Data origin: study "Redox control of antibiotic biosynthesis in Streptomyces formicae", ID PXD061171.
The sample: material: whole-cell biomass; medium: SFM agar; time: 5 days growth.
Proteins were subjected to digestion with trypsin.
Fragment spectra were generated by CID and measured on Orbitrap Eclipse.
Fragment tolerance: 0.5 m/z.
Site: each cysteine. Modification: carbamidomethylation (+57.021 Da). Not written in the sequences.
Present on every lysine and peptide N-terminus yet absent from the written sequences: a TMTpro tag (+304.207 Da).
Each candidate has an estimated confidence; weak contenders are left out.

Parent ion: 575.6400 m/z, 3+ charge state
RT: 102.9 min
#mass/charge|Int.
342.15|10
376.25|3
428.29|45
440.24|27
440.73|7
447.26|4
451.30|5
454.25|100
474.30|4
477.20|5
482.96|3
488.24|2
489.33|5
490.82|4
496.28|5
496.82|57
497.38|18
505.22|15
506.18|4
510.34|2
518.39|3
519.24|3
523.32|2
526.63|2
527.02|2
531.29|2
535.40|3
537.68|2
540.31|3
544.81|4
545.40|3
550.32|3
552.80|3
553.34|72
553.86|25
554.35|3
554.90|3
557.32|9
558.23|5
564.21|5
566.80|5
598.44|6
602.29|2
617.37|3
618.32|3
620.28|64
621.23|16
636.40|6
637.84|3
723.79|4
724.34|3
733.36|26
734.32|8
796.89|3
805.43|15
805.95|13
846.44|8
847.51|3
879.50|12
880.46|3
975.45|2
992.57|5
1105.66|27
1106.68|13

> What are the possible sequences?
ALFNELLPEDYP [almost certain]

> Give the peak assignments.
440.24 [b5++], 489.33 [b2], 496.82 [b6++], 505.22 [y4-H2O], 506.18 [y4-H2O isotope], 523.32 [y4], 553.34 [b7++], 602.29 [y5-H2O], 620.28 [y5], 621.23 [y5 isotope], 636.40 [b3], 733.36 [y6], 734.32 [y6 isotope], 805.43 [b11++], 846.44 [y7], 847.51 [y7 isotope], 879.50 [b5], 880.46 [b5 isotope], 975.45 [y8], 992.57 [b6], 1105.66 [b7], 1106.68 [b7 isotope]

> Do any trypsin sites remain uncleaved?
None.